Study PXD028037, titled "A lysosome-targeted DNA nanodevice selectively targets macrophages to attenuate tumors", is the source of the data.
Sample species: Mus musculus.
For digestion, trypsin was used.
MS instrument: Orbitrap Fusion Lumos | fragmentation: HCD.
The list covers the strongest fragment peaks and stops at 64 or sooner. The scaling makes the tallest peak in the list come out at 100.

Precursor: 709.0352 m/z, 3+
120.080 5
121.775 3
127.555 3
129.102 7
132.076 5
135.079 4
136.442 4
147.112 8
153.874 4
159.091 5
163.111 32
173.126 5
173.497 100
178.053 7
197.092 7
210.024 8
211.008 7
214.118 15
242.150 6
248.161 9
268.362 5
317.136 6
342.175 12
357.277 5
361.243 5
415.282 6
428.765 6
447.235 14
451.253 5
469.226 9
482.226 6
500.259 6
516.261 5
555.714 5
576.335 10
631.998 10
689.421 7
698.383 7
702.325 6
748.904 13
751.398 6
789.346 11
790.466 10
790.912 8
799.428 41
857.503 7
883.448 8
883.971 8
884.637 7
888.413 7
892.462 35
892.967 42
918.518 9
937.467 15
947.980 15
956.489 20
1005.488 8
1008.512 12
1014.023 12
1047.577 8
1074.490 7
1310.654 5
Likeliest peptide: VNQWTTNVLEQTLSQLTK and a sodium ion in place of a proton (+21.982 Da), position not fixed by the fragments
Certainty: good
Measured neutral mass: 2124.084 Da
Assignments:
147.112  y1+
248.161  y2+
361.243  y3+
576.335  y5+
689.421  y6+
790.466  y7+
918.518  y8+
698.383  y12++
748.904  y13++
799.428  y14++
892.462  y15++
956.489  y16++
214.118  b2+
342.175  b3+
129.102  y1-H2O+
451.253  y8-NH3++
790.912  y14-NH3++
883.448  y15-H2O++
947.980  y16-NH3++
197.092  b2-NH3+
159.091  imm. W
892.967  y15++ 13C